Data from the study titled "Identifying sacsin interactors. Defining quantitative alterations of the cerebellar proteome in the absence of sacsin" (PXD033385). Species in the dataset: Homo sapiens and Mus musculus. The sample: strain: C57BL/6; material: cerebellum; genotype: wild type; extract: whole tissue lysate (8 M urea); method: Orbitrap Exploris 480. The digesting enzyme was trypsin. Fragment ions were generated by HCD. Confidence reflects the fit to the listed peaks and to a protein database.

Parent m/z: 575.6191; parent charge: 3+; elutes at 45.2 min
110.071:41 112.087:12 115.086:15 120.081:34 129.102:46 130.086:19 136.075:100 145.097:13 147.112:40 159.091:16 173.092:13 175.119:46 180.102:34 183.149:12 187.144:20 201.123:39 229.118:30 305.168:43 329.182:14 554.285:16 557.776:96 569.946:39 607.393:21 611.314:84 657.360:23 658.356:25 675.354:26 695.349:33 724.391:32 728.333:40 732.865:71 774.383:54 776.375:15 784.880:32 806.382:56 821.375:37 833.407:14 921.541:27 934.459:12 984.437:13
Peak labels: R-NH3 immonium (112.087); F immonium (120.081); y1 (175.119); p-CH4SO 3+ (554.285); p-NH3 3+ (569.946); y10 2+ (675.354); y5 (695.349); y11 2+ (732.865); y12-CH4SO 2+ (774.383); y12 2+ (806.382)
Call: IM[Oxidation]DQQRLEPEFFR
Confidence: almost certain, 99%
Elemental formula: C76H117N21O23S; Theoretical neutral mass: 1723.8352 Da; Measured neutral mass: 1723.835 Da